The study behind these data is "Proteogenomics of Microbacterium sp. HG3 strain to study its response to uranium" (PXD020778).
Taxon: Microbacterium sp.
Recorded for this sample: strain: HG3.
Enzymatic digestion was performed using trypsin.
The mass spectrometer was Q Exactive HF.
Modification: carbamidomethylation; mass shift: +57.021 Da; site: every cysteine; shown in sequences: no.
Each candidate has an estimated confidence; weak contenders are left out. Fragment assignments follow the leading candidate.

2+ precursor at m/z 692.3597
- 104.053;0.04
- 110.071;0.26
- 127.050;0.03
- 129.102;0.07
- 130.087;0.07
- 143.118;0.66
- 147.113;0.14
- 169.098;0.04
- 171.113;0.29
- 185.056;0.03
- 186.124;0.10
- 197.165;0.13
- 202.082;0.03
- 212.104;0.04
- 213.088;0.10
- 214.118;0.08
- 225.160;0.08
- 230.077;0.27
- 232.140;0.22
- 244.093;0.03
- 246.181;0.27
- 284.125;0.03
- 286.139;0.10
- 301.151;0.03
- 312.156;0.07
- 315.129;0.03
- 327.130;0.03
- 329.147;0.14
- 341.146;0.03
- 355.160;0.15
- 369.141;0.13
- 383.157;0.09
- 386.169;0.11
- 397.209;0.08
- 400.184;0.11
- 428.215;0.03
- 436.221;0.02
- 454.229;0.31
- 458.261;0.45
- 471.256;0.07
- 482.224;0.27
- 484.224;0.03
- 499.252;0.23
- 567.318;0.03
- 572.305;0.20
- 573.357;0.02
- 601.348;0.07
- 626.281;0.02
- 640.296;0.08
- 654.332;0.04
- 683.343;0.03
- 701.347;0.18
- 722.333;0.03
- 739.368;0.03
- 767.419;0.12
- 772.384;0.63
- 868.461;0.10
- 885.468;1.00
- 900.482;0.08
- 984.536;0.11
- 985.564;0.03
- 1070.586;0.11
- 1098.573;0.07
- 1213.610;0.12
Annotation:
129.102 → y1-H2O
130.087 → y1-NH3
143.118 → a2
147.113 → y1
171.113 → b2
186.124 → internal-NV-CO
202.082 → internal-DN-CO
212.104 → internal-NP
213.088 → internal-PD
214.118 → internal-NV
230.077 → internal-DN
244.093 → internal-EN
246.181 → y2
286.139 → b3
312.156 → internal-PDV
315.129 → internal-AEN
327.130 → internal-NPD
329.147 → internal-DNV
341.146 → internal-ENP
383.157 → b4-NH3
400.184 → b4
428.215 → internal-LAEN
458.261 → y4
471.256 → a5
482.224 → b5-NH3
499.252 → b5
572.305 → y5
701.347 → y6
772.384 → y7
885.468 → y8
984.536 → y9
1098.573 → y10
1213.610 → y11
Sequence: GIDNVLAENPDVK, 0.99
Formula: C59H98N16O22 | Precursor error: +0.5 ppm | Bonds covered: 10 of 12 | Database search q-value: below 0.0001 | Observed mass: 1382.705 Da | Residues the ladder does not order: G1-I2, P10-D11